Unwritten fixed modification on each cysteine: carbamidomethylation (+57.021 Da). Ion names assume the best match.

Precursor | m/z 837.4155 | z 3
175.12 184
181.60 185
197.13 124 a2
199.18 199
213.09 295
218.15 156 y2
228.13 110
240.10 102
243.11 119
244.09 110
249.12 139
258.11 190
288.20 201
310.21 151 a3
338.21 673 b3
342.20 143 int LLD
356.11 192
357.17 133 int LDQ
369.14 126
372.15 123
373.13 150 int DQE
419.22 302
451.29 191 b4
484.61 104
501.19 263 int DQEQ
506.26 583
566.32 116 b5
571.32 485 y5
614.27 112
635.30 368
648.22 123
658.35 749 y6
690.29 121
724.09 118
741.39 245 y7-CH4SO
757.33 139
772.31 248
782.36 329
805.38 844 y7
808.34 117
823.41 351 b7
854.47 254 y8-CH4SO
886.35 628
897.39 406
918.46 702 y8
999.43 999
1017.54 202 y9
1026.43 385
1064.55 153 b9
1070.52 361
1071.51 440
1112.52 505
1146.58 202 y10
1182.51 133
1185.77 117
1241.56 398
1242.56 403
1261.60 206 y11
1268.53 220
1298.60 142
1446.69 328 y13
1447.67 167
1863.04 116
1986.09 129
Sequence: (-17.03)-QLLLDQEQINADEVIM(+15.99)SPQQAK
Reliability: very high
PTMs: cyclisation to pyroglutamate on the N-terminus and oxidation on M16
Calculated mass: 2509.2370 Da
Precursor mass error: -4.9 ppm
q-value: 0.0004
Measured neutral mass: 2509.225 Da
Stretches of unproven order: Q1-L3, Q6-E7, Q8-I9, N10-A11, P18-Q20, A21-K22

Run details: The digest was prepared with trypsin. Which instrument and fragmentation? Orbitrap Fusion Lumos and HCD.